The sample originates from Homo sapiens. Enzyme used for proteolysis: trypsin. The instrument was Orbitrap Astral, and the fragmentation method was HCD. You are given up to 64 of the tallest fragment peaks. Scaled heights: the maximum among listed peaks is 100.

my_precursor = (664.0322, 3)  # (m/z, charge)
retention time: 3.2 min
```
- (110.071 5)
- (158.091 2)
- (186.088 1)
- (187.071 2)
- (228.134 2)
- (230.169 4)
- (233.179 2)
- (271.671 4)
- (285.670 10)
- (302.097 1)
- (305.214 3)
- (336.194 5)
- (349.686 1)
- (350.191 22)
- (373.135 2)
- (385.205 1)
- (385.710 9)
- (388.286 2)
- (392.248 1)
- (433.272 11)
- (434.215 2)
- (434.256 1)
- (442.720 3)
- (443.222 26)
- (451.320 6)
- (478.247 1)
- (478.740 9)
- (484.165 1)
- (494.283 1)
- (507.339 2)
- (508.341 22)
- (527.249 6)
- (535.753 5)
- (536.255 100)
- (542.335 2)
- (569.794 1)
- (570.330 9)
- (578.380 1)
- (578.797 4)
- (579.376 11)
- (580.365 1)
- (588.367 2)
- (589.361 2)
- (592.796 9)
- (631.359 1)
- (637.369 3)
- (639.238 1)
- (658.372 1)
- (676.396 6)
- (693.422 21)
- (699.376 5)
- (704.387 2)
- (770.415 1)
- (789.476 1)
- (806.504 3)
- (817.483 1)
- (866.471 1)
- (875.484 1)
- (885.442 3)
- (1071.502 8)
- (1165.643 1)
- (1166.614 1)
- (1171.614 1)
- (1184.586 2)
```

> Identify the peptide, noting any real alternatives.
1. (+304.21)-QHEADADLINAGK(+304.21) (confidence 99%)

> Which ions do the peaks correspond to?
451.320 y1, 508.341 y2, 579.376 y3, 693.422 y4, 806.504 y5, 433.272 b1, 570.330 b2, 285.670 b2++, 699.376 b3, 350.191 b3++, 770.415 b4, 385.710 b4++, 885.442 b5, 443.222 b5++, 478.740 b6++, 1071.502 b7, 536.255 b7++, 1184.586 b8, 592.796 b8++, 676.396 y4-NH3, 789.476 y5-NH3, 434.215 b5-H2O++, 527.249 b7-H2O++, 542.335 a2, 158.091 internal-NA-CO, 186.088 internal-NA, 187.071 internal-AD, 228.134 internal-IN, 302.097 internal-DAD, 373.135 internal-ADAD, 110.071 immonium H, 305.214 cleaved tag

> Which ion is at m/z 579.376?
It is y3 at m/z 579.376: the last 3 residues (AGK), charge 1+.

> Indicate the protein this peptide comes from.
Succinyl-CoA:3-ketoacid coenzyme A transferase 1, mitochondrial (OXCT1, P55809), residues 356 to 368.

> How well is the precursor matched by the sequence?
Error in ppm: -1.4 (calculated m/z 664.0332).

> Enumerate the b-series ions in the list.
b1, b2, b3, b4, b5, b6, b7 and b8.